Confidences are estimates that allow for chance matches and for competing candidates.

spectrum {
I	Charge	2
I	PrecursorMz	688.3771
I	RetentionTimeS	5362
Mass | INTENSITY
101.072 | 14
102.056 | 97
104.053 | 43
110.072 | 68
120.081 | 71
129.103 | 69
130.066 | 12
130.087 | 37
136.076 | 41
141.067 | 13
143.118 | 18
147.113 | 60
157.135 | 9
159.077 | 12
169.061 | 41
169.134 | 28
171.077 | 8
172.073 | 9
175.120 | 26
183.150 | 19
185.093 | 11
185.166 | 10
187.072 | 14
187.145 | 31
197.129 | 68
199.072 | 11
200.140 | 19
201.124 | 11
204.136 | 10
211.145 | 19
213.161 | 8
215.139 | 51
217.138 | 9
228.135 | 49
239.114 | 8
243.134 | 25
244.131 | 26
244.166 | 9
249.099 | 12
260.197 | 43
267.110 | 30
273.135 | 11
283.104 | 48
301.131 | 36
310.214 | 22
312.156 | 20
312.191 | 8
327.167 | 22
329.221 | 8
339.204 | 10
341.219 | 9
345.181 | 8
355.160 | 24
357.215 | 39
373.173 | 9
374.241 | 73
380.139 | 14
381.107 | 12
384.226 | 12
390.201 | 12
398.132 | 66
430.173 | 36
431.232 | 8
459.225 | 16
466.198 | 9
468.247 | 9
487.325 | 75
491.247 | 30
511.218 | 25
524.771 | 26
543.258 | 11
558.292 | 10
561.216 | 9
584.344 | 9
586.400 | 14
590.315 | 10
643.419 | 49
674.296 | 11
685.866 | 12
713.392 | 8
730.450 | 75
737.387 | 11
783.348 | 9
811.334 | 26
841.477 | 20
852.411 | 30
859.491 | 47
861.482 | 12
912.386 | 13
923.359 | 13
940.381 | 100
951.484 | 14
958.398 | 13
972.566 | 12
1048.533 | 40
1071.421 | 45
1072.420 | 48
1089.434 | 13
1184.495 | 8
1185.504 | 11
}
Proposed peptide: ITLPVDFVTAD[Carbamidomethyl]K
Assignment confidence: fair, 70%
Not ruled out: something unlisted, speculative, 30%
Fragment matches:
mz,ion
147.11,y1 +K
390.20,y3 +AD[Carbamidomethyl]
491.25,y4 +T
590.32,y5 +V
737.39,y6 +F
852.41,y7 +D
951.48,y8 +V
1048.53,y9 +P
524.77,y9^2+
215.14,b2 +IT
129.10,y1-H2O
130.09,y1-NH3
373.17,y3-NH3
197.13,b2-H2O
310.21,b3-H2O
187.15,a2
312.16,internal-PVD
312.19,internal-TLP
459.23,internal-PVDF
558.29,internal-PVDFV
120.08,immonium F

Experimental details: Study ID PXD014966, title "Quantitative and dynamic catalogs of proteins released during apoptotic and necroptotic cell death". Biological source: Homo sapiens. The peptides come from proteins digested with trypsin. Fragmentation by HCD.